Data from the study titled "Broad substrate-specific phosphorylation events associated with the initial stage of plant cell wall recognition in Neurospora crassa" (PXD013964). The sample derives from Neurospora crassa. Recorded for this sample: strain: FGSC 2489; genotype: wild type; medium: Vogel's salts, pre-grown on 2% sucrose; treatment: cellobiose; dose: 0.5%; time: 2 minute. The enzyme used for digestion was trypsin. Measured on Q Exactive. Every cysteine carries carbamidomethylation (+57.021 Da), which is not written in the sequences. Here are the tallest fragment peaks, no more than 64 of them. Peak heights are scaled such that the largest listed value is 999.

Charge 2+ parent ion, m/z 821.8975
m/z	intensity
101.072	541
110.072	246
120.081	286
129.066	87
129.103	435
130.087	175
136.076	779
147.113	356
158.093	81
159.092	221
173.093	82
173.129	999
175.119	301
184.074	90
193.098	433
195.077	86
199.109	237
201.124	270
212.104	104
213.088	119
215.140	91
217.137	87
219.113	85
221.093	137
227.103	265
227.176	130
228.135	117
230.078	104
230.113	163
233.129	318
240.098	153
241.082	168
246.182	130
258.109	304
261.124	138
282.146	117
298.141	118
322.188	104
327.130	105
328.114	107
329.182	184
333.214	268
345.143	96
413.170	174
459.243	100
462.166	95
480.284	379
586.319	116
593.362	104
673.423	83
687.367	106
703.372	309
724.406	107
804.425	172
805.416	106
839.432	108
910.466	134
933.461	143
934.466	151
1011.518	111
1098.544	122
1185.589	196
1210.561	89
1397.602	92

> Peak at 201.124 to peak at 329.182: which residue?
Gap of 128.058 observed, consistent with residue mass 128.059 for glutamine (Q).

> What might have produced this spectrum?
- TVQESSTADMIFSVK (90%)

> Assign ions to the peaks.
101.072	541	Imm-Q
110.072	246	?
120.081	286	Imm-F
129.066	87	?
129.103	435	y1-H2O
130.087	175	y1-NH3
136.076	779	?
147.113	356	y1
158.093	81	?
159.092	221	?
173.093	82	?
173.129	999	a2
175.119	301	?
184.074	90	?
193.098	433	?
195.077	86	?
199.109	237	?
201.124	270	b2
212.104	104	?
213.088	119	?
215.140	91	?
217.137	87	?
219.113	85	?
221.093	137	?
227.103	265	?
227.176	130	?
228.135	117	?
230.078	104	?
230.113	163	?
233.129	318	?
240.098	153	?
241.082	168	?
246.182	130	y2
258.109	304	?
261.124	138	?
282.146	117	?
298.141	118	?
322.188	104	?
327.130	105	QES-H2O internal
328.114	107	?
329.182	184	b3
333.214	268	y3
345.143	96	QES internal
413.170	174	?
459.243	100	?
462.166	95	?
480.284	379	y4
586.319	116	?
593.362	104	y5
673.423	83	?
687.367	106	?
703.372	309	?
724.406	107	y6
804.425	172	?
805.416	106	?
839.432	108	y7
910.466	134	y8
933.461	143	?
934.466	151	?
1011.518	111	y9
1098.544	122	y10
1185.589	196	y11
1210.561	89	?
1397.602	92	b13

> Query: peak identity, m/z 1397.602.
Ion b13 is the peak at m/z 1397.602: the first 13 residues (TVQESSTADMIFS), charge 1+.

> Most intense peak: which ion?
The peak at m/z 173.129 is a2: the first 2 residues (TV), charge 1+, minus CO.